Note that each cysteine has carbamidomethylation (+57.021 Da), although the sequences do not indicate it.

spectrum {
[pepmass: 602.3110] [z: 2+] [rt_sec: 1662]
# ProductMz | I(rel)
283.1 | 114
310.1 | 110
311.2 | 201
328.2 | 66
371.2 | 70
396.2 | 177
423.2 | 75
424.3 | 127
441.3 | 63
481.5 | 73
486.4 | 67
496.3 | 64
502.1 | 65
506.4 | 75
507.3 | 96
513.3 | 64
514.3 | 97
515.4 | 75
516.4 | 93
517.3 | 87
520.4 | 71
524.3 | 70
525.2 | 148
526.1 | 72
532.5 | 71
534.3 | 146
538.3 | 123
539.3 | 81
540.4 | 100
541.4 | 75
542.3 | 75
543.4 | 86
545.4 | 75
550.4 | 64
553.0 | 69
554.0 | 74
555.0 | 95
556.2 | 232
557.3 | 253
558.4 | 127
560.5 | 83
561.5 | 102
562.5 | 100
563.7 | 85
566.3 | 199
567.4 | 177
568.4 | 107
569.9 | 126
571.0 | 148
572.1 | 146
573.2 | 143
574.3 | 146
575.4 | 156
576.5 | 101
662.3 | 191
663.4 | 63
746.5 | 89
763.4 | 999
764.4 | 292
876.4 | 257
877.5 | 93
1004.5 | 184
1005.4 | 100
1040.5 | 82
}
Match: QAGAITQQQMK (confidence 0.99)
Mods: none
Monoisotopic mass: 1202.6078 Da
Mass error: -0.3 ppm
Matched intensity: 42%
Bond coverage: 6 of 10
Observed mass: 1202.607 Da
Residues whose order the peaks leave open: G3-A4, Q8-K11
Explained peaks:
| m/z | ion |
|---|---|
| 310.1 | b4-18 |
| 311.2 | b4-17 |
| 328.2 | b4 |
| 423.2 | b5-18 |
| 424.3 | b5-17 |
| 441.3 | b5 |
| 514.3 | a6 |
| 524.3 | b6-18 |
| 534.3 | y4 |
| 538.3 | y10(2+) |
| 542.3 | b6 |
| 662.3 | y5 |
| 663.4 | y5+i |
| 763.4 | y6 |
| 764.4 | y6+i |
| 876.4 | y7 |
| 877.5 | y7+i |
| 1004.5 | y9 |
| 1005.4 | y9+i |
| 1040.5 | b10-17 |

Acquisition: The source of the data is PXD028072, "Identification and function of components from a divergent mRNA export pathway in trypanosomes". Sample: Trypanosoma cruzi Dm28c. Experimental condition: strain: Dm28c; treatment: pull-down bait TcSub2. The enzyme used for digestion was trypsin. Instrument used: LTQ Orbitrap XL ETD. Fragment m/z values are accurate only to about 0.5.